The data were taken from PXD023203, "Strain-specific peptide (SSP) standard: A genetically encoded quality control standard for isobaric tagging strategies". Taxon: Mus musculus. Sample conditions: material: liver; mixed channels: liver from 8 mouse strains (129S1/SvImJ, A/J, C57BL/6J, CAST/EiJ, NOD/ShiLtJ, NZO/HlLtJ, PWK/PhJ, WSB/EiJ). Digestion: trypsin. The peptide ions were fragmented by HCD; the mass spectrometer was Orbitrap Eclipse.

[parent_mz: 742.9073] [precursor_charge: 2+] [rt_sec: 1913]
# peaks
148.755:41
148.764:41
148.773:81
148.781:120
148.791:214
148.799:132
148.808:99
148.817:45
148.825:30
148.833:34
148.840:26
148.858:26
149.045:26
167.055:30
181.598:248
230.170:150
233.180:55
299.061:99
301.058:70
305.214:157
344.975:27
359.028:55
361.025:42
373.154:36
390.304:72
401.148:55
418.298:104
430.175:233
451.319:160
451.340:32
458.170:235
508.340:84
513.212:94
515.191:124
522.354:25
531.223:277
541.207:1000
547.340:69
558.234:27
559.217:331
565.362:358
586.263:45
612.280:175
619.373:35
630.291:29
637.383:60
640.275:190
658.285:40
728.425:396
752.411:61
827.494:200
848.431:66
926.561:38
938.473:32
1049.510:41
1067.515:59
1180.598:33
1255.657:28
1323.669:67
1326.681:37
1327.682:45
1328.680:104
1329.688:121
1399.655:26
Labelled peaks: y1 = 451.319, y2 = 522.354, y3 = 637.383, y4 = 752.411, y6 = 938.473, y7 = 1067.515, b1 = 418.298, b2 = 547.340, b5 = 848.431, y3-H2O = 619.373, y7-H2O = 1049.510, a1 = 390.304, whole tag = 305.214
Peptide matches:
  (tmtpro)-IEGEDS(fo)AK(tmtpro) | 40%
Observed mass: 1483.800 Da